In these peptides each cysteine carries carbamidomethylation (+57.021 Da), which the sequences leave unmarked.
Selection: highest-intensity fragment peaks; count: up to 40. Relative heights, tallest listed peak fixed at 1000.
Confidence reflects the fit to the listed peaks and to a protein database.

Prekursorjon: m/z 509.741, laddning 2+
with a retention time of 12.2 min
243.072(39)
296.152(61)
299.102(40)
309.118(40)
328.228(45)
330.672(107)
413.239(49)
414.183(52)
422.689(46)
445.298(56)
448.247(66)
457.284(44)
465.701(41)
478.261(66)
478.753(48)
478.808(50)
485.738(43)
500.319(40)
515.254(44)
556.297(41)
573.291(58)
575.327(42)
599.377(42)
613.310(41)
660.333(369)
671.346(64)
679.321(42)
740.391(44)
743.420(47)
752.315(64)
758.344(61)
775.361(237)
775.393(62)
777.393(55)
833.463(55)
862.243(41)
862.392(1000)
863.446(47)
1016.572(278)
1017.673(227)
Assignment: GVSDSFNHR [very strong]
Modifications: none | Neutral mass: 1017.467 Da | Residues whose order the peaks leave open: G1-V2, F6-H8
Explained peaks: 573.291 = y4; 660.333 = y5 +S; 330.672 = y5(2+); 775.361 = y6 +D; 862.392 = y7 +S; 422.689 = b8(2+); 758.344 = y6-NH3; 414.183 = b8-NH3(2+)

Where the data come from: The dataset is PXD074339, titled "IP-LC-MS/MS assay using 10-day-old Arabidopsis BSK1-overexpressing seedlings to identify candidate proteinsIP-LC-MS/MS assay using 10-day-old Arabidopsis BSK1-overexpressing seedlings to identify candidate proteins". The biological source of the sample is Arabidopsis thaliana. Seedling proteins extracted in sucrose/Tris buffer, anti-GFP magnetic bead immunoprecipitation, DTT reduction, iodoacetamide alkylation, trypsin digestion; Easy-nLC 1200 coupled to timsTOF Pro LC-MS/MS. Recorded for this sample: material: seedlings; time: 10 days; extract: anti-GFP immunoprecipitation. Protein digestion was performed with trypsin. Fragmentation: CID; instrument: timsTOF Pro.